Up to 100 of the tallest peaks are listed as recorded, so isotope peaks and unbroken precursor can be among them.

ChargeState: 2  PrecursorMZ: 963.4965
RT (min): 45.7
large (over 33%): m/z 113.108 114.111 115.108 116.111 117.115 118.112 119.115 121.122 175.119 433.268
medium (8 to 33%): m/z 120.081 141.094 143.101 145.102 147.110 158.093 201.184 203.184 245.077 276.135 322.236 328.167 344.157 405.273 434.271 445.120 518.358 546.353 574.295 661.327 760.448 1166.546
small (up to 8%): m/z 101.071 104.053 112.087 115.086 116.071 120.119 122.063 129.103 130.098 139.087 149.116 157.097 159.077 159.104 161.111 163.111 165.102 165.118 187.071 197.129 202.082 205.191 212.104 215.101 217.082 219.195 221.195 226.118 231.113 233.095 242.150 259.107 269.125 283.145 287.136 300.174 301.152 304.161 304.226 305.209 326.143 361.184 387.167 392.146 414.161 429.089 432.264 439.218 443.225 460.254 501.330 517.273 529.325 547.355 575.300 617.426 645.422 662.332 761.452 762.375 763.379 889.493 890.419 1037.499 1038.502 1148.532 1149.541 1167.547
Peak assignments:
433.268,b1
119.115,tag reporter
121.122,tag reporter
116.111,tag reporter
115.108,tag reporter
118.112,tag reporter
114.111,tag reporter
113.108,tag reporter
117.115,tag reporter
175.119,y1
546.353,b2
405.273,a1
245.077,int(DE)
158.093,y1-17
434.271,b1 iso1
518.358,a2
760.448,b4
661.327,y7
344.157,y3-17
574.295,y6
1166.546,y11
276.135,int(FQ)
762.375,y8
305.209,tag ion
889.493,b5
1037.499,y10
361.184,y3
645.422,b3
392.146,int(DEF)
187.071,int(GE)
517.273,y5
1167.547,y11 iso1
215.101,int(VD)
157.097,int(GV)
1038.502,y10 iso1
112.087,immonium R-17
547.355,b2 iso1
443.225,y4-17
763.379,y8 iso1
159.077,int(GE-28)
1148.532,y11-18
460.254,y4
662.332,y7 iso1
761.452,b4 iso1
217.082,int(DE-28)
287.136,y2-17
101.071,immonium Q
617.426,a3
301.152,int(SGGV)
202.082,int(SGG)
1149.541,y11-18 iso1
120.119,tag reporter
129.103,int(GV-28)
575.300,y6 iso1
304.161,y2
529.325,b2-17
Best hit: [iTRAQ8plex]-QLVDEFQTSGGVGER
ID confidence: confident, 99%
Matched intensity: 77%
Cleavages seen: 13 of 14
Source protein: Carnitine O-acetyltransferase (Crat, Q704S8)
Order not fixed by the main ion series: F6-Q7

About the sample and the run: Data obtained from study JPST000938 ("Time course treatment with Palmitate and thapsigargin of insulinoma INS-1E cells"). The analysed material came from Rattus rattus. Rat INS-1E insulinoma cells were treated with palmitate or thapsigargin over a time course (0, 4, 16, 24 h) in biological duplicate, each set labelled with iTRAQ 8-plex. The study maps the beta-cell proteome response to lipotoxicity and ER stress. Recorded for this sample: material: INS-1E insulinoma cells; strain: INS-1E. Proteins were digested with trypsin. Acquisition: HCD on LTQ Orbitrap Velos.